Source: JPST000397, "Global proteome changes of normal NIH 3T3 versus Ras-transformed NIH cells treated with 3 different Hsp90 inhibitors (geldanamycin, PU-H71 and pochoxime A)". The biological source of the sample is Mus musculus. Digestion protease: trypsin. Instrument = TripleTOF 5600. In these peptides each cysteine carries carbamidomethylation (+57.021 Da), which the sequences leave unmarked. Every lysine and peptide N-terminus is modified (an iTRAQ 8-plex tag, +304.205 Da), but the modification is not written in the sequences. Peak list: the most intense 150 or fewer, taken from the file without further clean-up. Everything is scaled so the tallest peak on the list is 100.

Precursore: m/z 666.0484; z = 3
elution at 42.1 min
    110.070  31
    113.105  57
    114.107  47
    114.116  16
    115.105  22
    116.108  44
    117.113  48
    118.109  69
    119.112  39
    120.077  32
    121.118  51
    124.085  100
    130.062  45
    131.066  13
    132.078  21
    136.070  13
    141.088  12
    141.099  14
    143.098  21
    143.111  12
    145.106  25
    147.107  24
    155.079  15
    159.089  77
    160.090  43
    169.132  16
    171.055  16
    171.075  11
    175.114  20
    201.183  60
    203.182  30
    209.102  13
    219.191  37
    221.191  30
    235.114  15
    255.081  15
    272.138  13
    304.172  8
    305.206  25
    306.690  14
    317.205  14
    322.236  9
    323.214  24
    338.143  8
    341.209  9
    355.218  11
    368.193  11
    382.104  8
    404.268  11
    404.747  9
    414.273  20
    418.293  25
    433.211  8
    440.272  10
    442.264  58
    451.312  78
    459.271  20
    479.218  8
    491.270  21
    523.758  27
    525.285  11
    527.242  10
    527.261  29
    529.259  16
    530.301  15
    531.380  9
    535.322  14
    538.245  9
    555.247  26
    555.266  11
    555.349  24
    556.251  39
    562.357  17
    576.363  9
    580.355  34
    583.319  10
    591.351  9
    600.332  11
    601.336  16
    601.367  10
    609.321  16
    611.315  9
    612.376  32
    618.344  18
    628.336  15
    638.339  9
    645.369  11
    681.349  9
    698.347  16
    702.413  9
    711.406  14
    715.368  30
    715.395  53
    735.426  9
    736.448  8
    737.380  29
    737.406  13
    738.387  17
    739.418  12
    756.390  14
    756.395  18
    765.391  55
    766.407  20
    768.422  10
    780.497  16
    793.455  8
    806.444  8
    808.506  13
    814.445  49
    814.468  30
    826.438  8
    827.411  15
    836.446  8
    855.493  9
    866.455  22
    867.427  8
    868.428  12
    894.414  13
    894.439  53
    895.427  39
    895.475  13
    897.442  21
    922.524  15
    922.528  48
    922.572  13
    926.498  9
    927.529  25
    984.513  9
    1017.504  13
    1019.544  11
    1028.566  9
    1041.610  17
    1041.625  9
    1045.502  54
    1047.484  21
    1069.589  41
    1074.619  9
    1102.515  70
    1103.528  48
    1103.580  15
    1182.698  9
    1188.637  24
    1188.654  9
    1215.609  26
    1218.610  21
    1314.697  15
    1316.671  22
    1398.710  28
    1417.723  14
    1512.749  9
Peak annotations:
  118.11 reporter
  442.26 b1
  113.11 reporter
  715.40 y7
  121.12 reporter
  814.45 y8
  117.11 reporter
  922.53 b6
  114.11 reporter
  116.11 reporter
  1069.59 b7
  119.11 reporter
  612.38 b3
  110.07 imm H
  927.53 y9
  1188.64 y11
  555.35 b2
  115.11 reporter
  175.11 y1
  459.27 y4
  414.27 a1
  1041.61 a7
  114.12 reporter
  780.50 a5
  601.34 y6
  698.35 y7-NH3
  530.30 y5
  306.69 b3++
  272.14 y2-NH3
  808.51 b5
  355.22 b4++
  1182.70 b8
  404.75 b5++
Proposed peptides:
1. HLGPVNFLVNAAGINR (prob. 99%)
Modifications: only the fixed ones
Molecular formula: C83[13C]7H146N27[15N]O23
Precursor mass error: -4.4 ppm
Bonds covered: 13 of 15
Protein match: 3-oxoacyl-[acyl-carrier-protein] reductase (Cbr4, Q91VT4)
Precursor neutral mass: 1995.123 Da
Residues the ladder does not order: G13-N15